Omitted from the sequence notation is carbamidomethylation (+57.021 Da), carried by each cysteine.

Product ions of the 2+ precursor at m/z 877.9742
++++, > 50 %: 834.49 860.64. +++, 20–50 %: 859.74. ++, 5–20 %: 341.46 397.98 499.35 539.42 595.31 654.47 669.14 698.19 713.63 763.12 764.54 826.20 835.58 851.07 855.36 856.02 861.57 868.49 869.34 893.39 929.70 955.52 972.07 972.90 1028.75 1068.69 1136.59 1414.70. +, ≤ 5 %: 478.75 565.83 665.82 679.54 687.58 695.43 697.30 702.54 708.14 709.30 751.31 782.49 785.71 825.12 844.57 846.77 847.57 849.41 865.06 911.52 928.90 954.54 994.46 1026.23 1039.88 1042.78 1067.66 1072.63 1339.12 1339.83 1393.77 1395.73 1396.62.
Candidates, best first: {"SLSSQLALELDTVGTSK[Label:13C(6)]": "toss-up, 55%"}
Measured neutral mass: 1753.934 Da
Annotation: 695.43: y7-H2O; 782.49: b8-H2O; 834.49: y16²⁺; 911.52: b9-H2O; 955.52: y9; 1068.69: y10; 1339.83: b13-H2O; 1396.62: b14-H2O; 1414.70: b14

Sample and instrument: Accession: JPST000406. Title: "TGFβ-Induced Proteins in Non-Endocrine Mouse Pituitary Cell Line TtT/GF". Sample species: Mus musculus. Recorded for this sample: strain: TtT/GF; material: cultured cells; silac mix: vehicle (light) and TGFβ (heavy); fraction: fraction 4. Protein cleavage by trypsin. The instrument used was LTQ Orbitrap. MS2 resolution: low (0.5 m/z tolerance).